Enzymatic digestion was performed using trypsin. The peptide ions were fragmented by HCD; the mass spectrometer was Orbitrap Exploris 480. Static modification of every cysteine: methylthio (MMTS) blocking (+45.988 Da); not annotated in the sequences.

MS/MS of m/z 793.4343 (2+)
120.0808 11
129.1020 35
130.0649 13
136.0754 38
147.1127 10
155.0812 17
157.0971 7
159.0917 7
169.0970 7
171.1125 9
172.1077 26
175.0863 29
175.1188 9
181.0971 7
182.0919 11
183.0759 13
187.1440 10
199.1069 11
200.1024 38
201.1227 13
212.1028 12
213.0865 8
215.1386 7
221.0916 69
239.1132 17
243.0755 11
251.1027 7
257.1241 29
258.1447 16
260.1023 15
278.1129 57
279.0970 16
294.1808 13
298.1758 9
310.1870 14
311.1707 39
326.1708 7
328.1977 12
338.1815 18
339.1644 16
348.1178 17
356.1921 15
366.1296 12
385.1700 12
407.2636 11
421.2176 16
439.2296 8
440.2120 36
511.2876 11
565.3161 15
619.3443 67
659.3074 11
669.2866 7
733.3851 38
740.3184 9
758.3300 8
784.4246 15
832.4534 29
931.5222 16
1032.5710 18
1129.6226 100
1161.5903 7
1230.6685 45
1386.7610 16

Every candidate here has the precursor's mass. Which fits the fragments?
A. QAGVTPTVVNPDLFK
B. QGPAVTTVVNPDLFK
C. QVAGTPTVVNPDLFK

The answer is QAGVTPTVVNPDLFK, option A. Match counts for b and y ions: 15 for A, 8 for B and 12 for C.

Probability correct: 0.99
What each peak is: 147.1127 y1+; 294.1808 y2+; 407.2636 y3+; 619.3443 y5+; 733.3851 y6+; 832.4534 y7+; 931.5222 y8+; 1032.5710 y9+; 1129.6226 y10+; 565.3161 y10++; 1230.6685 y11+; 1386.7610 y13+; 200.1024 b2+; 257.1241 b3+; 356.1921 b4+; 129.1020 y1-H2O+; 182.0919 b2-H2O+; 183.0759 b2-NH3+; 239.1132 b3-H2O+; 338.1815 b4-H2O+; 339.1644 b4-NH3+; 439.2296 b5-H2O+; 440.2120 b5-NH3+; 1161.5903 b12-H2O+; 172.1077 a2+; 328.1977 a4+; 784.4246 precursor-H2O++; 157.0971 int. GV; 171.1125 int. TP-CO; 181.0971 int. TP-H2O; 199.1069 int. TP; 201.1227 int. VT; 212.1028 int. NP; 213.0865 int. PD; 258.1447 int. GVT; 298.1758 int. VTP; 311.1707 int. VNP; 326.1708 int. PDL; 511.2876 int. PTVVN; 120.0808 imm F